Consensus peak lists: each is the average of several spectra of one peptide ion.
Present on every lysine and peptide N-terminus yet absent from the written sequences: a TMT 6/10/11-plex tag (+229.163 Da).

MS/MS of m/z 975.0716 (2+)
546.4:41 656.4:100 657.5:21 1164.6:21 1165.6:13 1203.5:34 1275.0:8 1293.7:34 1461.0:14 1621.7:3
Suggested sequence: VVIDEAIAYAEGLK
Match probability: 90%
Next best: n/a
Chemical formula: C84[13C]8H151N17[15N]2O26
Matched intensity: 99%
Backbone bonds with an ion: 6 of 13
Order taken from the database: V1-D4, A6-Y9, L13-K14
Peak annotations:
656.4 → b4
546.4 → y3
1293.7 → y10
1203.5 → b9
657.5 → b4 isotope
1164.6 → y9
1461.0 → b12
1165.6 → y9 isotope
1275.0 → b10

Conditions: Sample organism: Zea mays. MS/MS fragmentation: CID. Fragment m/z values are accurate only to about 0.5.